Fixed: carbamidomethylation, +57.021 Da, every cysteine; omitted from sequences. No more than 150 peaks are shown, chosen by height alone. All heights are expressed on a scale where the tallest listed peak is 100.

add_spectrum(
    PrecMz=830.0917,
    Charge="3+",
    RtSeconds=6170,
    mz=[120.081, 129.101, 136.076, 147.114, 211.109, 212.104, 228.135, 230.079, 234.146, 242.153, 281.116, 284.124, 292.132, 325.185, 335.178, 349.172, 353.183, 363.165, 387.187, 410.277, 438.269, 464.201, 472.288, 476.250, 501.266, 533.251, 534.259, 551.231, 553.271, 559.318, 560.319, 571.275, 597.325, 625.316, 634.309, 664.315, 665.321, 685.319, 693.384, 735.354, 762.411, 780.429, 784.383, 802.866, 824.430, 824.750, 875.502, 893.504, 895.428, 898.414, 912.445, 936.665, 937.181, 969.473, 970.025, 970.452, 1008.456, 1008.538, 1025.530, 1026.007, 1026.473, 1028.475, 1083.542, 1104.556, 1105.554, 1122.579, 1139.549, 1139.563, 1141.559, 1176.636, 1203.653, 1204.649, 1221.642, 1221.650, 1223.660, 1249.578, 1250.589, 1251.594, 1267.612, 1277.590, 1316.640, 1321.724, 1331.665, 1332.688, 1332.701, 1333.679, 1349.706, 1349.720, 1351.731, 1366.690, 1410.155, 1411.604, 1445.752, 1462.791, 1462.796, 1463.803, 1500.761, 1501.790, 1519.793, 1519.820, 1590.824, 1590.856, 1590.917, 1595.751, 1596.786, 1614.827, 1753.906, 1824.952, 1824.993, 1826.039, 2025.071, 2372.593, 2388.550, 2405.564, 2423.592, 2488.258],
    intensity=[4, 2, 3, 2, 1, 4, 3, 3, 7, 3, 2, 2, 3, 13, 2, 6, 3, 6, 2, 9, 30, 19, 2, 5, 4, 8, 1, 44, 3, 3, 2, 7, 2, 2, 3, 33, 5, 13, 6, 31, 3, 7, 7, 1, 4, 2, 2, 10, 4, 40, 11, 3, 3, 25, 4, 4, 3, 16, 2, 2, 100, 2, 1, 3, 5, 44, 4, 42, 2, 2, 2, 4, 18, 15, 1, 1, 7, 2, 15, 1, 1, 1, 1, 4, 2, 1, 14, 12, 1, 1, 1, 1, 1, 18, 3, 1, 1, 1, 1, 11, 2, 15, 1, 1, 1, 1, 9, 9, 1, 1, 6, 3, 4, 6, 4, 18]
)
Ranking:
1. LPNLPGTSIDNVQLGAYAISDDSK (confidence 95%)
Mods: none | Chemical formula: C108H174N28O39 | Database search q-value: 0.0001 | Stretches of unproven order: L1-N3, P5-T7
Peak labels: imm(Y) at 136.076 | y1 at 147.114 | int. PN at 212.104 | int. NL at 228.135 | int. DN at 230.079 | y2 at 234.146 | int. GAY at 292.132 | b3 at 325.185 | y3 at 349.172 | int. GAYA at 363.165 | int. AISD at 387.187 | a4 at 410.277 | b4 at 438.269 | y4 at 464.201 | y5 at 551.231 | int. PGTSID at 571.275 | y12-18^2+ at 625.316 | y12^2+ at 634.309 | y6 at 664.315 | y6 isotope at 665.321 | b7 at 693.384 | y7 at 735.354 | b8-18 at 762.411 | b8 at 780.429 | prec-17^3+ at 824.430 | b9-18 at 875.502 | b9 at 893.504 | y8 at 898.414 | y10-18 at 1008.456 | b10 at 1008.538 | y20^2+ at 1026.007 | y10 at 1026.473 | b11-18 at 1104.556 | b11-17 at 1105.554 | b11 at 1122.579 | y11 at 1139.563 | b12-18 at 1203.653 | b12 at 1221.650 | y12-17 at 1250.589 | y12-17 isotope at 1251.594 | y12 at 1267.612 | b13-17 at 1332.688 | b13 at 1349.706 | y13 at 1366.690 | b14-17 at 1445.752 | b14 at 1462.791 | b14 isotope at 1463.803 | b15-18 at 1501.790 | b15 at 1519.820 | b16 at 1590.856 | y15 at 1595.751 | b17 at 1753.906 | b18 at 1824.952 | b20 at 2025.071 | prec at 2488.258

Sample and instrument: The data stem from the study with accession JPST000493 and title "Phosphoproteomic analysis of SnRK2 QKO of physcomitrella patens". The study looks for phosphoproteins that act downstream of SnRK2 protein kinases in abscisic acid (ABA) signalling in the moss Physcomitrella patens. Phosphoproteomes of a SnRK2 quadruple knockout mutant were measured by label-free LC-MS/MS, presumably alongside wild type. Experimental condition: organism: Physcomitrella patens. Enzyme used for proteolysis: trypsin. Acquisition was done on TripleTOF 5600.